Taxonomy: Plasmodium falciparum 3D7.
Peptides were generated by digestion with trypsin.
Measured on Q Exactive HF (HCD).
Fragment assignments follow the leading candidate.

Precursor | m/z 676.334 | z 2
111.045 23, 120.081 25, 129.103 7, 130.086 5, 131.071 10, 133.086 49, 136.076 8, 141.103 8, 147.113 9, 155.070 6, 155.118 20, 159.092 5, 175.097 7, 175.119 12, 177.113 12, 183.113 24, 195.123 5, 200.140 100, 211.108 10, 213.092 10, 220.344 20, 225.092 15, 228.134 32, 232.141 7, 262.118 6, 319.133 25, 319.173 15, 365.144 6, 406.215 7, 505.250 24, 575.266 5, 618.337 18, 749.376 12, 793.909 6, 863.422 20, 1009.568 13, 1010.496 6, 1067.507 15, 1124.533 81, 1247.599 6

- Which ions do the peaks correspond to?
    200.140 a2
  1124.533 y10
  228.134 b2
  120.081 imm F
  505.250 y4
  863.422 y7
  618.337 y5
  319.173 y3
  1067.507 y9
  749.376 y6
  175.119 y1
  211.108 b2-NH3
  232.141 y2
  1010.496 y8
  262.118 FN internal
  159.092 imm W

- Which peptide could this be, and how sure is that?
  #1 NLGGFNMLWSGR (99%)